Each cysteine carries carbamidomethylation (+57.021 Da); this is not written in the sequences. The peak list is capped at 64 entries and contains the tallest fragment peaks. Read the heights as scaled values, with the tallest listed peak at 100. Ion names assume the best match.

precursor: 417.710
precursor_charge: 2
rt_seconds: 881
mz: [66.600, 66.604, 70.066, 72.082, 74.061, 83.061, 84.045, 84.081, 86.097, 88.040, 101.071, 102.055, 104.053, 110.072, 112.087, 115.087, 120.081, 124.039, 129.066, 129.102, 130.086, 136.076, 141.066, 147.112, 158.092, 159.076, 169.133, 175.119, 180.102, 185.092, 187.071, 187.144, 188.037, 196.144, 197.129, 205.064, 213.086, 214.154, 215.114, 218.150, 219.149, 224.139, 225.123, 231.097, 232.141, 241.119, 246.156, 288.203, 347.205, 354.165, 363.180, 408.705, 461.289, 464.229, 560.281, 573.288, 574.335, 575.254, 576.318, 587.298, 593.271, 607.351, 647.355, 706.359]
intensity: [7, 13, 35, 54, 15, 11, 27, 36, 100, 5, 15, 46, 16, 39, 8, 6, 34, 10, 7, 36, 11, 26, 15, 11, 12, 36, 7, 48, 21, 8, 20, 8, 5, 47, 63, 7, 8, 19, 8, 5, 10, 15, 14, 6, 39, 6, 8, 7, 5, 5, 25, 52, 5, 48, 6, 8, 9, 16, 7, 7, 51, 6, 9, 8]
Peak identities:
mz,ion
175.119,y_1
232.141,y_2
363.180,y_3
464.229,y_4
593.271,y_5
706.359,y_6
158.092,y_1-17
215.114,y_2-17
224.139,b_2-18
225.123,b_2-17
354.165,b_3-17
101.071,a_1
214.154,a_2
408.705,precursor-18(2+)
74.061,immonium T
84.045,immonium E-18
86.097,immonium L/I
102.055,immonium E
104.053,immonium M
112.087,immonium R-17
Call: QLETMGR
Est. probability: 99%
Modified residues: none
Calculated mass: 833.4065 Da
Matched intensity: 45%
Bond coverage: 6 of 6
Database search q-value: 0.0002
Source protein: DEAD/DEAH box helicase (MXAN_4864, Q1D2V0)
Residues: 317-323
Protein's organism: Myxococcus xanthus
Stretches of unproven order: none

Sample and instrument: The sample material stems from Myxococcus xanthus DK 1622. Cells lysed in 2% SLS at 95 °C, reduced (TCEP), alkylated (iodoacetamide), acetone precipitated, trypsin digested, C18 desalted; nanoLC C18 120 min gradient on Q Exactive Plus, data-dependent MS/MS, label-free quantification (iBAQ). The sample: strain: DK1622 derivative. The protease here was trypsin.